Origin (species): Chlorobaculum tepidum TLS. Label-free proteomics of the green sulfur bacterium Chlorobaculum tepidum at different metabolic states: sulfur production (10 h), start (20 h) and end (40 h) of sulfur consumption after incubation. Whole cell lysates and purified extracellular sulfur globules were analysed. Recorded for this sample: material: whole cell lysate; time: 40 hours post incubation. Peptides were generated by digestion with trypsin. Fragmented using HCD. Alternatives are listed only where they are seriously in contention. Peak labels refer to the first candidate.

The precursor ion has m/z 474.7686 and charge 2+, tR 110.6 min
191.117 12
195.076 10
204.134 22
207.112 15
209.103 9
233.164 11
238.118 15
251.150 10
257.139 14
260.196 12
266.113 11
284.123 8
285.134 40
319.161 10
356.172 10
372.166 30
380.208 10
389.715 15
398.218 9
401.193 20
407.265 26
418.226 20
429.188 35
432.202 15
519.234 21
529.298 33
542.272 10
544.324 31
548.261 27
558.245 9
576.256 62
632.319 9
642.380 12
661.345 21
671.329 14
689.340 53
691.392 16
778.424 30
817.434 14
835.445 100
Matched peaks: internal-FH-CO = 257.14, y2 = 260.20, internal-FH = 285.13, internal-SFH = 372.17, y6++ = 389.72, internal-HFI = 398.22, y3 = 407.27, y7++ = 418.23, internal-GSFH = 429.19, internal-FHF = 432.20, internal-SFHF = 519.23, b5 = 542.27, y4 = 544.32, a6 = 661.35, b6-H2O = 671.33, b6 = 689.34, y5 = 691.39, y6 = 778.42, y7-H2O = 817.43, y7 = 835.45
Ranking: {"LGSFHFIK": "99%"}
Mods: none; Molecular formula: C47H69N11O10; Calculated monoisotopic mass: 947.5229 Da; Mass error: -0.3 ppm; Cleavages seen: 6 of 7; Protein's organism: Chlorobaculum tepidum; Observed mass: 947.523 Da; Residues whose order the peaks leave open: I7-K8